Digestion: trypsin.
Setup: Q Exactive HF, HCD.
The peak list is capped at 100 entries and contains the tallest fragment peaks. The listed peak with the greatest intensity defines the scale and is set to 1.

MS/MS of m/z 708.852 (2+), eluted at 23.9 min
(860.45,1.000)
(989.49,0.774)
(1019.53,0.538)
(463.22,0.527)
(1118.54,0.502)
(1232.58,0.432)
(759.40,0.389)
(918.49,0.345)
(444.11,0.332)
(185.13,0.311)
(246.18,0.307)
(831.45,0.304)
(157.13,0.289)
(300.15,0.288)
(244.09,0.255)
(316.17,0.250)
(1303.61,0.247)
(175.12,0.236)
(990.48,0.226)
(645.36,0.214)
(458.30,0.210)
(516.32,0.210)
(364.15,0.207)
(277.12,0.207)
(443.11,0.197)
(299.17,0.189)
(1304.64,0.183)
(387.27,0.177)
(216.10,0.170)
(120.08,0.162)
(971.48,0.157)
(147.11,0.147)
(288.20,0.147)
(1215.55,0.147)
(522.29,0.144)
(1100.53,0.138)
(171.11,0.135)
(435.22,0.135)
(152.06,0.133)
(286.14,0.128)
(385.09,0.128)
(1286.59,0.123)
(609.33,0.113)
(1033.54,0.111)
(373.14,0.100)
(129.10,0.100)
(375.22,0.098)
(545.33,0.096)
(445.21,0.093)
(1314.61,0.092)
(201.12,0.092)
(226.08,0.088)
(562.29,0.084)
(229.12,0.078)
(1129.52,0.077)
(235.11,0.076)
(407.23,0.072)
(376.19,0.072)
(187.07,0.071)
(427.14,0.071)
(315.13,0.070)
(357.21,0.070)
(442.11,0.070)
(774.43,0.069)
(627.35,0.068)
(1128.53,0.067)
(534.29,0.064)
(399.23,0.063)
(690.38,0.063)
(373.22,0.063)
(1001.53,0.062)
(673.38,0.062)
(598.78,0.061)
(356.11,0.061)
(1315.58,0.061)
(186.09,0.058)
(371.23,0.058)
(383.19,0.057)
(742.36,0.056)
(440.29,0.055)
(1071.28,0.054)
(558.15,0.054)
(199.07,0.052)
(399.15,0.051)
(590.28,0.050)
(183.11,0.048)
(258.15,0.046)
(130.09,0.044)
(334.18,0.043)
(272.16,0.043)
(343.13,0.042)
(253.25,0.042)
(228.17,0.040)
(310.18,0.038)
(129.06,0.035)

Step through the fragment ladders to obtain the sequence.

A neutral mass of 1415.689 Da follows from the precursor at m/z 708.852 with charge 2+.

y series (read from the C-terminus; start 19.018, water plus a proton):
y1 175.12: +156.10 = R
y2 288.20: +113.08 = L/I
y3 387.27: +99.07 = V
y4 516.32: +129.05 = E
y5 645.36: +129.04 = E
y6 759.40: +114.04 = N
y7 860.45: +101.05 = T
y8 989.49: +129.04 = E
y9 1118.54: +129.05 = E
y10 1232.58: +114.04 = N
y11 1303.61: +71.03 = A
MH+ exceeds the last y ion by 113.09, corresponding to L/I

b series, N-terminal end first, starting from the mass of a proton (1.007):
b2 185.13: +184.12 = a gap, perhaps A + L/I
b3 299.17: +114.04 = N

For the matched peptide, LANEETNEEVLR, the calculated mass is 1415.689 Da. Telling L from I takes more than these masses.

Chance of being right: 99%
Peak identities:
y7 860.45
y8 989.49
y9 1118.54
y10 1232.58
y6 759.40
b2 185.13
a2 157.13
y11 1303.61
y1 175.12
y5 645.36
y4 516.32
b3 299.17
y3 387.27
y8-H2O 971.48
y2 288.20
y10-NH3 1215.55
y9-H2O 1100.53
y11-NH3 1286.59
int. NEE 373.14
int. ANE 315.13
y5-H2O 627.35